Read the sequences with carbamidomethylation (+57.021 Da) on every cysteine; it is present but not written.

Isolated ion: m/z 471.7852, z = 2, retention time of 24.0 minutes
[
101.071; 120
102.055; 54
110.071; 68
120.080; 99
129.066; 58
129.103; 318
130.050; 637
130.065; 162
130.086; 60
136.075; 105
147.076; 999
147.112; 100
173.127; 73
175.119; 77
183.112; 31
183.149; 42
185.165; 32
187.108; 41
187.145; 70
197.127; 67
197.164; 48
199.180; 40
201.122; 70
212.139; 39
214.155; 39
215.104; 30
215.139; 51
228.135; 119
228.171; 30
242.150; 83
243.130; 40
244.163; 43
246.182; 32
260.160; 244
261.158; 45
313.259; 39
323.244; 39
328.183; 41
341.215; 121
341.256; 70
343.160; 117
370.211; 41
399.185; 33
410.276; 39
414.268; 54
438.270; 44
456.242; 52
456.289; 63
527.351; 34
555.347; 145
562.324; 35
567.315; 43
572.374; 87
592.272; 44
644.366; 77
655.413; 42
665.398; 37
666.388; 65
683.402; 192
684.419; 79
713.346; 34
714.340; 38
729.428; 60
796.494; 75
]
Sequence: KVIDVQIQ [high]
Modified residues: none; Mass error: +1.3 ppm; Bonds covered: 6 of 7; Order not shown by the fragments: K1-V2
Explained peaks:
101.071 imm. Q
129.066 y1-H2O
130.050 y1-NH3
147.076 y1
187.108 internal-DV-CO
215.104 internal-DV
228.135 internal-VQ
228.171 b2
242.150 y2-H2O
243.130 y2-NH3
260.160 y2
313.259 a3
323.244 b3-H2O
341.256 b3
343.160 internal-DVQ
370.211 y3-H2O
438.270 b4-H2O
456.242 internal-IDVQ
456.289 b4
555.347 b5
655.413 a6
665.398 b6-H2O
666.388 b6-NH3
683.402 b6
796.494 b7

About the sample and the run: Sample: Arabidopsis thaliana. Percoll-gradient nuclei isolation from seedlings; nuclear proteins stacked in SDS-PAGE gel, in-gel trypsin digestion; nanoAcquity nanoLC coupled to Q Exactive Plus, data-dependent acquisition, label-free XIC quantification (Proline). Conditions of this sample: strain: Col-0; material: seedling nuclei; time: 15-day-old seedlings; medium: MS medium with 1% sucrose; extract: nuclear protein extract. The peptides come from proteins digested with trypsin. The measurements were made on Q Exactive Plus.